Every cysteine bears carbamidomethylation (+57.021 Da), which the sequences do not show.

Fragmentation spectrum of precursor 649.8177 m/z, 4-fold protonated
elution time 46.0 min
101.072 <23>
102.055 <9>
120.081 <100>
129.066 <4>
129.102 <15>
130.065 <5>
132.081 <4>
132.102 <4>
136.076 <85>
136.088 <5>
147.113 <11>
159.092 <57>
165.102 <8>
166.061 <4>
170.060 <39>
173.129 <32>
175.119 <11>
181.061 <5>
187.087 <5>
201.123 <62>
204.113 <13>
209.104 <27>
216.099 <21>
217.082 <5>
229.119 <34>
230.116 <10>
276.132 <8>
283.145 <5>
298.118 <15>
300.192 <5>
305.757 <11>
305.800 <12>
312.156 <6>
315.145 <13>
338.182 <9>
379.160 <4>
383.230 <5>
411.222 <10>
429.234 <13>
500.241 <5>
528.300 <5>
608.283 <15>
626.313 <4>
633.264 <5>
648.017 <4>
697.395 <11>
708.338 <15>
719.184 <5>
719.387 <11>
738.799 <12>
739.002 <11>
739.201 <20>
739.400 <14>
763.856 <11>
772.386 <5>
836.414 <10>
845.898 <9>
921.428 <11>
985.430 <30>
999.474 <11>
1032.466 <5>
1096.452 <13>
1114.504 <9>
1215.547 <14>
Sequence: VESLVSQYFQTVTDYGKDLM(ox)EK
Estimated probability: 90%
Mods: oxidation on M20 | Calculated mass: 2595.2414 Da | Error: +0.1 ppm | Backbone bonds with an ion: 10 of 21 | Protein match: Apolipoprotein A-II (APOA2, P02652) | Measured neutral mass: 2595.242 Da
Marked peaks: 101.07 is immonium Q | 102.06 is immonium E | 120.08 is immonium F | 129.10 is y1-H2O+ | 136.08 is immonium Y | 147.11 is y1+ | 201.12 is a2+ | 216.10 is internal-SQ | 217.08 is internal-ES | 229.12 is b2+ | 276.13 is internal-FQ | 300.19 is internal-SLV | 379.16 is internal-SQY | 411.22 is b4-H2O+ | 429.23 is b4+ | 500.24 is y8++ | 528.30 is b5+ | 608.28 is y10++ | 708.34 is y12++ | 763.86 is y13-NH3++ | 836.41 is y7+ | 845.90 is y14++ | 999.47 is y8+ | 1114.50 is y9+ | 1215.55 is y10+

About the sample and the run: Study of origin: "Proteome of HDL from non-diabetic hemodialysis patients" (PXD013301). Taxonomy: Homo sapiens. The study characterises the protein composition of HDL particles isolated from plasma of non-diabetic hemodialysis patients and compares it with HDL from healthy potential kidney donors. Label-free quantification identifies HDL proteins that are more or less abundant in hemodialysis patients. Conditions of this sample: material: HDL from plasma; clinical group: healthy control (potential kidney donor). Proteolysis was carried out with trypsin. The spectra were recorded on Q Exactive.